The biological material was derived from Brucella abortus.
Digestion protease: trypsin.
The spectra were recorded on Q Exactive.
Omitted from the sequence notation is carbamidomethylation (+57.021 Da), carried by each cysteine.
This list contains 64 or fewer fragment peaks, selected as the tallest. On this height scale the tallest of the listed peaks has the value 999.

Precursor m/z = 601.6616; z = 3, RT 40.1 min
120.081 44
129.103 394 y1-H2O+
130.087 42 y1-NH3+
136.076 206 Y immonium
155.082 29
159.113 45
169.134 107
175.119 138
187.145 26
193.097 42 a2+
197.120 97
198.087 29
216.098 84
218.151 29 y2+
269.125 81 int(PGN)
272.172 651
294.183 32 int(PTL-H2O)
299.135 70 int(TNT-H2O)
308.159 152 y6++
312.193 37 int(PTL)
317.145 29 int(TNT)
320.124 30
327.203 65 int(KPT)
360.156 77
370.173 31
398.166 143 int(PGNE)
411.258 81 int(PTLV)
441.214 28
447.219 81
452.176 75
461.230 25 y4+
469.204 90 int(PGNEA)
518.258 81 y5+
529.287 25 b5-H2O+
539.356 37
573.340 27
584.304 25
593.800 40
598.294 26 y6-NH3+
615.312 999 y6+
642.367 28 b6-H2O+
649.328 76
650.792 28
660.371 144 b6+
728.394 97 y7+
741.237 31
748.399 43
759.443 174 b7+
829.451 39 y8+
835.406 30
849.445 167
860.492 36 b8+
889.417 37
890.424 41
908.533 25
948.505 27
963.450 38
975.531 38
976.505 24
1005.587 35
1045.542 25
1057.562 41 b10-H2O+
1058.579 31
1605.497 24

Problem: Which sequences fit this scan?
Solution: GYKPTLVTNTLPGNEAK [confident]

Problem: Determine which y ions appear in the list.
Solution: y2, y4, y5, y6, y7 and y8.

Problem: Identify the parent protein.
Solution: Vitamin B12-dependent ribonucleotide reductase (BruAb1_1048, Q57D87), residues 1115 to 1131.